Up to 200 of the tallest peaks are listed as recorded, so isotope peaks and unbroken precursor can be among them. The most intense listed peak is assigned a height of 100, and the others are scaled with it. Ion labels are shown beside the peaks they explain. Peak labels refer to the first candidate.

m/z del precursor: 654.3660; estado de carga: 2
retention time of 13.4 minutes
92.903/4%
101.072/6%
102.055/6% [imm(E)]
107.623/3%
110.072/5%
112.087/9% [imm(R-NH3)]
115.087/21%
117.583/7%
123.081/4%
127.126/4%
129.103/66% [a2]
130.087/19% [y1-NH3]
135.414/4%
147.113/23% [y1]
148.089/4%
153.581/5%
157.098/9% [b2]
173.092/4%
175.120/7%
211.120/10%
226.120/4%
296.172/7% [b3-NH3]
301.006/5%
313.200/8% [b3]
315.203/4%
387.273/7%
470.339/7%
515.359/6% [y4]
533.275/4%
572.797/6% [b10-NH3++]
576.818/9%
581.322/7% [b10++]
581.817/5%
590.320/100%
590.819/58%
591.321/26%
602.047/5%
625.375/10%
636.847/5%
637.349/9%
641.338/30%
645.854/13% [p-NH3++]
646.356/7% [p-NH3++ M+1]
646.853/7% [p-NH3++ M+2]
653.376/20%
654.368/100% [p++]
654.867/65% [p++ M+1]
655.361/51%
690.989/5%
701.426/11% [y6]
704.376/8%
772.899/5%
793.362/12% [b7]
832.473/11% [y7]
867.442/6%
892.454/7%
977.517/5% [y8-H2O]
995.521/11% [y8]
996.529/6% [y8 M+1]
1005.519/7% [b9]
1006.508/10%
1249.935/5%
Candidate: GVRYMGEVLRK (99%)
Modifications: none; Elemental formula: C57H98N18O15S; Error: -0.4 ppm; Bond coverage: 7 of 10; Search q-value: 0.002; Taxon: Nitrospira moscoviensis

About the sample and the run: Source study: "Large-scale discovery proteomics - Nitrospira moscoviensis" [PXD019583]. Source species: Nitrospira moscoviensis. For digestion, trypsin was used. Mass spectrometer used: Q Exactive.